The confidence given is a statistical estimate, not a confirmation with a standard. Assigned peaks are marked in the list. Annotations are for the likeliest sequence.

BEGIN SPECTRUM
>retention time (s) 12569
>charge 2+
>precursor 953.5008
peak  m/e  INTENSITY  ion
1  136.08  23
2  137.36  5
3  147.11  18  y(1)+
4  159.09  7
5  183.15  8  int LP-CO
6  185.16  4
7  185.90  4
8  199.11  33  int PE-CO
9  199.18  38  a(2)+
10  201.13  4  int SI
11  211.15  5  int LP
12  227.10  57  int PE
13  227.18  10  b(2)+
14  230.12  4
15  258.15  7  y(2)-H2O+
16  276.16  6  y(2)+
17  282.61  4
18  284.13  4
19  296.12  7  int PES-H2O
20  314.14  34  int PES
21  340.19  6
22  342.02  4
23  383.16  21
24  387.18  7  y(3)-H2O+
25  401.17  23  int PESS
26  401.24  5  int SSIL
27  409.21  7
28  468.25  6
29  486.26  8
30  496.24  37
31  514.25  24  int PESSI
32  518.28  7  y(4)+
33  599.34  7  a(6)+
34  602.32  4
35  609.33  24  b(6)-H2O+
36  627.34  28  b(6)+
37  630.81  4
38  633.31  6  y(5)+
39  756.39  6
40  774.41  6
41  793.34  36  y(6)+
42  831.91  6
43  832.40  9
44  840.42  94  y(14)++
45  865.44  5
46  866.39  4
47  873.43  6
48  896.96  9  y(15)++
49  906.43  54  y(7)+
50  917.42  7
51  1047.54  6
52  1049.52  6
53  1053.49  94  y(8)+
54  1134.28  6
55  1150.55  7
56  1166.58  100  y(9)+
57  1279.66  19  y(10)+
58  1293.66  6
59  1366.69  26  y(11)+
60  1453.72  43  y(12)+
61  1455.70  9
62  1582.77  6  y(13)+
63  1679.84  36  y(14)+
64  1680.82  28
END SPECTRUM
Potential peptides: {"ILPESSILFLC(cam)DLQ(deam)EK": 0.98}
Modifications: carbamidomethylation on C11 and deamidation on Q14; Elemental formula: C86H140N18O28S; Error: +3.4 ppm; Matched intensity: 76%; Cleavages seen: 14 of 15; Protein's organism: Mus musculus; Neutral mass: 1904.987 Da; Order taken from the database: L13-Q14

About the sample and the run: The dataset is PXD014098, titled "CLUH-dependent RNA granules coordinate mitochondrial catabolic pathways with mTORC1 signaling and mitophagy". The biological source of the sample is Mus musculus. Sample conditions: material: primary hepatocytes; genotype: liver-specific Cluh knockout. Digestion protease: trypsin. Run on Q Exactive, fragmented with HCD.